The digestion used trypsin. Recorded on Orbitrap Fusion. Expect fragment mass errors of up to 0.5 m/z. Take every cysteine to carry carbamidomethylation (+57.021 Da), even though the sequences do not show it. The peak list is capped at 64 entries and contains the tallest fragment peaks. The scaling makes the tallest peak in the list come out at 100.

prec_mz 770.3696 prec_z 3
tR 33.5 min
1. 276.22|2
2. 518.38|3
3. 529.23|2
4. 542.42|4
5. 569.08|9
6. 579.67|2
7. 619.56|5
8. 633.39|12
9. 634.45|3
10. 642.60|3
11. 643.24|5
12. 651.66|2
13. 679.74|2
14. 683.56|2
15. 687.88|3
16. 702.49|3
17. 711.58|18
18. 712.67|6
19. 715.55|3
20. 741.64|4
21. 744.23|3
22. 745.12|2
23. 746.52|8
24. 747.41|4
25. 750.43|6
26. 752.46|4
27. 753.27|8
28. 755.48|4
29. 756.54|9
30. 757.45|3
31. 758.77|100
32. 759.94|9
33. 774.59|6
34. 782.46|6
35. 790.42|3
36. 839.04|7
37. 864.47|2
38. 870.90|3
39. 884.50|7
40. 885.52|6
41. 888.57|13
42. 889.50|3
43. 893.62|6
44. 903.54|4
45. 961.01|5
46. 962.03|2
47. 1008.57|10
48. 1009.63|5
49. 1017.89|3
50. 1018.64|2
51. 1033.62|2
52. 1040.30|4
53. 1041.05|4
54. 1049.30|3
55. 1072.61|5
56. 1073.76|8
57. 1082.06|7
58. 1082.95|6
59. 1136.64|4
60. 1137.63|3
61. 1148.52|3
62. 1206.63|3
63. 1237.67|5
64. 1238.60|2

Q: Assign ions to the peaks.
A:
276.22,y2 +EK
518.38,y4 +EI
633.39,y5 +D
746.52,y6 +L
893.62,y7 +F
1008.57,y8 +D
1136.64,y9 +Q
569.08,y9++
1237.67,y10 +T
619.56,y10++
711.58,y12++ +PS
884.50,y15++ +TMN
542.42,b6
774.59,b8 +TM
888.57,b9 +N
1072.61,b11 +PS
782.46,b15++
839.04,b16++ +L
961.01,b18++ +DE
1082.06,b20++ +IE
756.54,b8-H2O
634.45,y5 isotope
747.41,y6 isotope
889.50,b9 isotope
1009.63,y8 isotope
1137.63,y9 isotope
1238.60,y10 isotope

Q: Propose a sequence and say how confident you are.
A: {"VISGGQTMNPSTQDFLDEIEK": "secure"}

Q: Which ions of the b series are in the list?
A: b6, b8, b9, b11, b15, b16, b18 and b20.

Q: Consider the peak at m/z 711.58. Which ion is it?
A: Ion y12++ is the peak at m/z 711.58: the last 12 residues (PSTQDFLDEIEK), charge 2+.

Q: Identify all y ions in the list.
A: y2, y4, y5, y6, y7, y8, y9, y10, y12 and y15.